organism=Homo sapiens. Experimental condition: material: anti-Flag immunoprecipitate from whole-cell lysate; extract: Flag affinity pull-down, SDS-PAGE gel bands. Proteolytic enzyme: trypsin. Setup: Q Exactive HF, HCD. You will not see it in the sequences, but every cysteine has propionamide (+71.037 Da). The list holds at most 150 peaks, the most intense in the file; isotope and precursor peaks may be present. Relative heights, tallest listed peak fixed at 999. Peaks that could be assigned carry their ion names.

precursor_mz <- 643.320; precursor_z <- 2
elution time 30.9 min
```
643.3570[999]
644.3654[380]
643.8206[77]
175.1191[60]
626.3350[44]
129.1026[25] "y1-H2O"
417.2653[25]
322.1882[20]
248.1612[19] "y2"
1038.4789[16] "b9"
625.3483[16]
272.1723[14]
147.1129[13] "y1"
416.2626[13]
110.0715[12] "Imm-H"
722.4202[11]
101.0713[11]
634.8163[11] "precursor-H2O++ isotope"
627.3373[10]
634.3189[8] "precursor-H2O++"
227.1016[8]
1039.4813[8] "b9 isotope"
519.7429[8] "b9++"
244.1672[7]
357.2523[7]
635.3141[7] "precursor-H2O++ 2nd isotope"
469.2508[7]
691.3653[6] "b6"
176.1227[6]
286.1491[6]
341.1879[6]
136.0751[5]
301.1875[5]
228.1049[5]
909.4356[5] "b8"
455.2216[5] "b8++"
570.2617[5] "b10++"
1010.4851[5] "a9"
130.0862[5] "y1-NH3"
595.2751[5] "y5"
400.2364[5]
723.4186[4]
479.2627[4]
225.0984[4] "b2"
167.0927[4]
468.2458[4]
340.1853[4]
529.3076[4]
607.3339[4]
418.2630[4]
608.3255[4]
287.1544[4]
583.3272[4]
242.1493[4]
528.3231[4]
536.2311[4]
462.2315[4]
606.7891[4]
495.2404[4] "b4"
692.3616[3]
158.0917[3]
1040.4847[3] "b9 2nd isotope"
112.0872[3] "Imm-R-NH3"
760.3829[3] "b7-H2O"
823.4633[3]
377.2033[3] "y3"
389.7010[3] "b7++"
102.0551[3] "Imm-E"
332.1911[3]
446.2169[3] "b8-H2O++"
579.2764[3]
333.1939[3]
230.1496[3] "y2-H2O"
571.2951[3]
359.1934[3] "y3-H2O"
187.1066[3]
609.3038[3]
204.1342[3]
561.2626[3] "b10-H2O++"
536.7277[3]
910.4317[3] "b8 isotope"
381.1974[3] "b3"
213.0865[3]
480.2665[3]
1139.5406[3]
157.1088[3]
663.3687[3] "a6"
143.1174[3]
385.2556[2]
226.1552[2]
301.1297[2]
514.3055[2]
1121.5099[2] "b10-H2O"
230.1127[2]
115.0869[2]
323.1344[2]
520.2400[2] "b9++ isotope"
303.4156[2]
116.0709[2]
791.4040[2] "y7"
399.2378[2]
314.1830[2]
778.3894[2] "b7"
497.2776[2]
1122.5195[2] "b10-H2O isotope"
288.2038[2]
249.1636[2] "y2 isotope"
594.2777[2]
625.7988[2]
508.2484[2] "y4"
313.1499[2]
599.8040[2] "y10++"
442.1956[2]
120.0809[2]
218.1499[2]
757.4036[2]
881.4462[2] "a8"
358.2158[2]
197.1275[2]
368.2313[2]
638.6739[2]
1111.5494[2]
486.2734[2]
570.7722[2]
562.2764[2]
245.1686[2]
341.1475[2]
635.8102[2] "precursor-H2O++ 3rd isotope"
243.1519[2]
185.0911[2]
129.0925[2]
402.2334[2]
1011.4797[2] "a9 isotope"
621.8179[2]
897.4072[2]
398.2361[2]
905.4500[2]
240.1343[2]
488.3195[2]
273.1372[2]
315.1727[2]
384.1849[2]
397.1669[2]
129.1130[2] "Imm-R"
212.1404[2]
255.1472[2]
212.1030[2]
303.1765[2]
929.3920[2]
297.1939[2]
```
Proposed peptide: SHRNPVSMETK [near certain, 99%]
Chemical formula: C52H88N18O18S
Matched intensity: 11%
Bond coverage: 9 of 10
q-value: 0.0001
Measured neutral mass: 1284.625 Da
Stretches of unproven order: P5-V6